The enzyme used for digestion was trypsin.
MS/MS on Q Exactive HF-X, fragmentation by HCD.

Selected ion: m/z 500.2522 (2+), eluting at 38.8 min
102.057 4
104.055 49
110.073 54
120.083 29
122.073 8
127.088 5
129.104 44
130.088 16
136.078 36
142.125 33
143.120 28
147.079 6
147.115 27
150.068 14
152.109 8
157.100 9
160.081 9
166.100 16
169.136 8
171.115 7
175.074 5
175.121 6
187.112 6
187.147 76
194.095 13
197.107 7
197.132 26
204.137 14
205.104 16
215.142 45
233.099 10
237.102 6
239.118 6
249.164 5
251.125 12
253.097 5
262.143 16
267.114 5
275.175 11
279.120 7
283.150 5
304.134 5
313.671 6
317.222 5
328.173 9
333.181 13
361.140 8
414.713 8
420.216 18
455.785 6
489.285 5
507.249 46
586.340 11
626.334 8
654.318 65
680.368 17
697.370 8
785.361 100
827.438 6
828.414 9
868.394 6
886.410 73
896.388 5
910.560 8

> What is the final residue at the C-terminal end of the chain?
Lysine, symbol K.

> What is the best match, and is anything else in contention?
ITMFSSADK
How sure: 0.99
Alternative assignments: none close

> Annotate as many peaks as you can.
147.115 y1 | 262.143 y2 | 333.181 y3 | 420.216 y4 | 507.249 y5 | 654.318 y6 | 785.361 y7 | 886.410 y8 | 215.142 b2 | 129.104 y1-18 | 130.088 y1-17 | 868.394 y8-18 | 197.132 b2-18 | 328.173 b3-18 | 187.147 a2 | 147.079 int. SS-28 | 175.074 int. SS | 205.104 int. TM-28 | 233.099 int. TM | 251.125 int. MF-28 | 279.120 int. MF | 361.140 int. SSAD | 104.055 imm(M) | 120.083 imm(F)

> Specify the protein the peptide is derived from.
Glycosyltransferase (MX635_10830, A0AAW8RCQ1, Carnobacterium divergens), residues 4 to 12 (shared; other genes: 1).

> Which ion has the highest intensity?
The ion y7 gives the peak at m/z 785.361; it corresponds to the last 7 residues (MFSSADK), charge 1+.